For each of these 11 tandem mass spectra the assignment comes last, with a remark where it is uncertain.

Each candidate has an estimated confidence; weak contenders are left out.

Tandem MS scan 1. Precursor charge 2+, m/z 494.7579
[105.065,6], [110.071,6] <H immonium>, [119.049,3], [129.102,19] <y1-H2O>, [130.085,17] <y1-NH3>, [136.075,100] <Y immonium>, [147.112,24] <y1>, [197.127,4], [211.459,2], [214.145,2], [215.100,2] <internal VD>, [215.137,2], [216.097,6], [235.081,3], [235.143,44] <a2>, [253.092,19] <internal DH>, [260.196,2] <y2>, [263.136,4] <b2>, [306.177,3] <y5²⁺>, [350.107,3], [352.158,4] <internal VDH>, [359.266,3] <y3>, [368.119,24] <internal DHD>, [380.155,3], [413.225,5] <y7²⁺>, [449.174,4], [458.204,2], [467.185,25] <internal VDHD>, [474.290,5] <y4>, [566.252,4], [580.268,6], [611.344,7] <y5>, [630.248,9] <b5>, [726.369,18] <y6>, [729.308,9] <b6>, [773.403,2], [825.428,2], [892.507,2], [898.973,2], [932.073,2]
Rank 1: YVDHDVLK 0.99
Explained intensity: 86%
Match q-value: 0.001

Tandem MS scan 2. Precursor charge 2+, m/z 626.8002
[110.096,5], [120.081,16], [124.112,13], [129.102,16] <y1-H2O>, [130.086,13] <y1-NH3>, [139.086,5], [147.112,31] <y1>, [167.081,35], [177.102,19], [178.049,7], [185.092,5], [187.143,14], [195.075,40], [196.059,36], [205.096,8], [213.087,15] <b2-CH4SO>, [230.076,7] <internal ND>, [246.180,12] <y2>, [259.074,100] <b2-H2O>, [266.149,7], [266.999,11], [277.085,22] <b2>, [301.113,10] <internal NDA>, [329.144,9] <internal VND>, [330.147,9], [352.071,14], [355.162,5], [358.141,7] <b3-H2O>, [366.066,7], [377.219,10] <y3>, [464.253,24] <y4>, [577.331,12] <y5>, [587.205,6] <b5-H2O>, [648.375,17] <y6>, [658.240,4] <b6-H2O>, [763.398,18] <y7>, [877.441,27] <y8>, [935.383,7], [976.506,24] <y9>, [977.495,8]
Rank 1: EM[Oxidation]VNDALSMVK 0.99
Explained intensity: 59%
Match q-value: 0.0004

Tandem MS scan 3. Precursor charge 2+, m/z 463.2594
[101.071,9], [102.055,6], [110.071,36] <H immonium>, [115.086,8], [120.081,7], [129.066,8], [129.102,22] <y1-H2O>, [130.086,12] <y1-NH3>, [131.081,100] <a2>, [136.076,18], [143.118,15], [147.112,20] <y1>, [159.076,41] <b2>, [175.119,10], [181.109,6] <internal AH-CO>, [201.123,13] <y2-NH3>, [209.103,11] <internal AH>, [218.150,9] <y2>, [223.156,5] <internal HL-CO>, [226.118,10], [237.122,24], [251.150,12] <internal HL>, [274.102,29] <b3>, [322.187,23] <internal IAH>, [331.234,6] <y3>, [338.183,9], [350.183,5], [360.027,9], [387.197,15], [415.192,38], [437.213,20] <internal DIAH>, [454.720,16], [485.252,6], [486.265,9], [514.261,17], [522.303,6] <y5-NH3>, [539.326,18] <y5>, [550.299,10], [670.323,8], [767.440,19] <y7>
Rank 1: SADIAHLAK 0.99
Explained intensity: 61%
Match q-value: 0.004

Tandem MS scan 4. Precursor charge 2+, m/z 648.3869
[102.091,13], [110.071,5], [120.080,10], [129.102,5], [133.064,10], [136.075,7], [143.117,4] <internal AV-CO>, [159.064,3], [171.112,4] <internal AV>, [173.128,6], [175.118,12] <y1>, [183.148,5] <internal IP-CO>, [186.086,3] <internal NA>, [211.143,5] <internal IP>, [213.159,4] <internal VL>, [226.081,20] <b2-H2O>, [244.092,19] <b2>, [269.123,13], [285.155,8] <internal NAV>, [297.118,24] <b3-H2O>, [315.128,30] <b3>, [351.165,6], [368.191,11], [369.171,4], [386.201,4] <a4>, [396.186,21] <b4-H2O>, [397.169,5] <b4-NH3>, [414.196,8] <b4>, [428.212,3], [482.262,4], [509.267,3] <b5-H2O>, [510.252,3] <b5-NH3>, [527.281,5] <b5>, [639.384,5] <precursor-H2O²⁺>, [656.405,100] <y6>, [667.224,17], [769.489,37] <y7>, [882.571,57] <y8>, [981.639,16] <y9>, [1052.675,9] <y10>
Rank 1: ENAVLIPISALR 0.99
Explained intensity: 78%
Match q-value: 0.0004

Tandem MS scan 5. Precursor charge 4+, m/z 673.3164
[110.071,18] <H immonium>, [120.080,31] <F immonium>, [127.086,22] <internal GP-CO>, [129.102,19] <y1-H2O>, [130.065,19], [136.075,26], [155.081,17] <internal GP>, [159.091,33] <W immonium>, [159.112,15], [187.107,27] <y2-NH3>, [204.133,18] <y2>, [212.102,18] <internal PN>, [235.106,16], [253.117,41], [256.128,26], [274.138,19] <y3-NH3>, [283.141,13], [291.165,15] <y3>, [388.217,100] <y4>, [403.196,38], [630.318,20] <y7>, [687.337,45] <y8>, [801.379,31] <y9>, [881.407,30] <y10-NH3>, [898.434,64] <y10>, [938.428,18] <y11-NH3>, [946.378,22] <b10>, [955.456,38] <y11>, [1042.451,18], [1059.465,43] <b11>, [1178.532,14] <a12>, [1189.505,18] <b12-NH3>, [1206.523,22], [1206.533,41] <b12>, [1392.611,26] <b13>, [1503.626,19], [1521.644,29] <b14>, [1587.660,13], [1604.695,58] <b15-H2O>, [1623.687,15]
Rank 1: NNGGGHANHSLFWETIGPNGGGQPSGK 0.99
Explained intensity: 75%
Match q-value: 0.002

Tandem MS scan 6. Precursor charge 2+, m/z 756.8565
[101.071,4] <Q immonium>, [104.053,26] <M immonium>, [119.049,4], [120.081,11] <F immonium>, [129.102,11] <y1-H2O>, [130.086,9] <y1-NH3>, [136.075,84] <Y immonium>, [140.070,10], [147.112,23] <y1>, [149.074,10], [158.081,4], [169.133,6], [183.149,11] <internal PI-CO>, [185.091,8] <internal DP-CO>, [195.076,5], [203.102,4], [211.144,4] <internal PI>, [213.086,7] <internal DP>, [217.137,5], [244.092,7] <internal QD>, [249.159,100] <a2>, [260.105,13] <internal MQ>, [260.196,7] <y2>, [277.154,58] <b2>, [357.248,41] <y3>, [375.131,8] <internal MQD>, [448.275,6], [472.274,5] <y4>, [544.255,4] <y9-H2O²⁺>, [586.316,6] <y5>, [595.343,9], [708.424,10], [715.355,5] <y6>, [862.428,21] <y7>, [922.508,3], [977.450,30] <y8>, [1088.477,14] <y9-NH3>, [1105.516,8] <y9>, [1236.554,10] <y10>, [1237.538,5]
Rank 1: YLMQDFENDPIK 0.99
Explained intensity: 87%
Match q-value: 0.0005

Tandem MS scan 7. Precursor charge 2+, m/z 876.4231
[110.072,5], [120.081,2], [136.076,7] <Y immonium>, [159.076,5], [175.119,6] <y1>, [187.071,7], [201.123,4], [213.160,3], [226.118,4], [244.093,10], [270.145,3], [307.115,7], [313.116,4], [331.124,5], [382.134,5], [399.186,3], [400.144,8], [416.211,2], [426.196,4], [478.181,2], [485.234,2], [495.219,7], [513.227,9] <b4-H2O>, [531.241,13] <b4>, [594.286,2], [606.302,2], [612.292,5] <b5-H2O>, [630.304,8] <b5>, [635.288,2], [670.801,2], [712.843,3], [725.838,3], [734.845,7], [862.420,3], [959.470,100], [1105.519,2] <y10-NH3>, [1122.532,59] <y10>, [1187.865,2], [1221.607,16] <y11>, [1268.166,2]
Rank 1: MNERVPLGDLSYDSR 0.45

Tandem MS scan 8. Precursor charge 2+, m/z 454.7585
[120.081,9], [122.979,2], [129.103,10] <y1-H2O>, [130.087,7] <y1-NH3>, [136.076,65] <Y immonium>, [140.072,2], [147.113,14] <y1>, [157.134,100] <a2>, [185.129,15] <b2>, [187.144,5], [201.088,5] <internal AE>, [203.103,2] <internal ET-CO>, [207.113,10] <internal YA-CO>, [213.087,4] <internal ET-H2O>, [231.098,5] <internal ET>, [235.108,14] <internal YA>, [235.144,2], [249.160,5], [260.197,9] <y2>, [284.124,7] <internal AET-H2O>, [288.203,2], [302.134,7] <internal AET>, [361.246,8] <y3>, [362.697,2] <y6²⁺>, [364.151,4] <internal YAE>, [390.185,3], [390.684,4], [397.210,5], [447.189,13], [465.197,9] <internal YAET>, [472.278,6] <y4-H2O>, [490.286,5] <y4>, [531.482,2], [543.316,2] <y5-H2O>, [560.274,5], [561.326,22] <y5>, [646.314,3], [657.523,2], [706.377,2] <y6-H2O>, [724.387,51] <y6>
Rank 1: ALYAETIK 0.95
Explained intensity: 86%
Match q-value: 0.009

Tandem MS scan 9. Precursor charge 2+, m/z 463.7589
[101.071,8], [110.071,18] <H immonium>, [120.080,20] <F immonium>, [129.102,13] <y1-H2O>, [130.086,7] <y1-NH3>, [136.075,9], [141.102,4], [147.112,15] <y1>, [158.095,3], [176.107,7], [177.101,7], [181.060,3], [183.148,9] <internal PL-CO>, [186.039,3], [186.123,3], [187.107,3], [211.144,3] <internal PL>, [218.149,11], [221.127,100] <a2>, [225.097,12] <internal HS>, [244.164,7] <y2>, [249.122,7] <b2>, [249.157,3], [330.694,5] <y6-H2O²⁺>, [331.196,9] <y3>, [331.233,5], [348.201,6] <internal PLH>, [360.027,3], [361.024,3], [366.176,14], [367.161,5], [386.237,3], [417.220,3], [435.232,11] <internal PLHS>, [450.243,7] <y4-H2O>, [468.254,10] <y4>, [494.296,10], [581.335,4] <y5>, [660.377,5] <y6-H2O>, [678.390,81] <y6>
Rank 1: TFPLHSPK 0.95
Explained intensity: 76%
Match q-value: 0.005

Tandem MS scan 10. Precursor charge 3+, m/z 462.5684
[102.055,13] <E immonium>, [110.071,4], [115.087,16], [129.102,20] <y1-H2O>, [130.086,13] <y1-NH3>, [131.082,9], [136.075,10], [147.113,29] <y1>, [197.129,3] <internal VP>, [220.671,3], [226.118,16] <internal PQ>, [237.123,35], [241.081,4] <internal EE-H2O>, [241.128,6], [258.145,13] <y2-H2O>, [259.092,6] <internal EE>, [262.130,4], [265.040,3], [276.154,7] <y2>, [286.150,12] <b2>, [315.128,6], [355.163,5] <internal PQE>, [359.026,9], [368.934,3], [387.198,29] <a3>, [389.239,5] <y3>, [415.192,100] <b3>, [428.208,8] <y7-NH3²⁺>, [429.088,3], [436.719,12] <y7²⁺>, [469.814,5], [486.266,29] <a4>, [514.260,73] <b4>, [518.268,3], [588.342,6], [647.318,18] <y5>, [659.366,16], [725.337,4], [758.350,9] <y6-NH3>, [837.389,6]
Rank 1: REEVPQEEIEK 0.99
Explained intensity: 74%
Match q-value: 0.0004

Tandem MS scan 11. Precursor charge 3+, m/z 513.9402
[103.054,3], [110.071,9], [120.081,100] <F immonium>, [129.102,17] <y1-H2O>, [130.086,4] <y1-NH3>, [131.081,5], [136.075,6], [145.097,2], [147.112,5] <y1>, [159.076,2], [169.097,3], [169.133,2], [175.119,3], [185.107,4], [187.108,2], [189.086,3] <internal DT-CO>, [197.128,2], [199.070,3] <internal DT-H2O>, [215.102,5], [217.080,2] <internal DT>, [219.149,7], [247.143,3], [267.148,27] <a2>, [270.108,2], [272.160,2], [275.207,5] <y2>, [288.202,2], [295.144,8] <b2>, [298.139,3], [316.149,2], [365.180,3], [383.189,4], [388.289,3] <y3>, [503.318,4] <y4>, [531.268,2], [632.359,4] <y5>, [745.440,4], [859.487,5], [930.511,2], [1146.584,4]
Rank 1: FFIDTANVEDIKK 0.99
Explained intensity: 66%
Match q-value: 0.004

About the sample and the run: enzyme=trypsin. These spectra were measured on Q Exactive. Where isotope peaks gave a fragment's charge, it was converted to its singly charged m/z.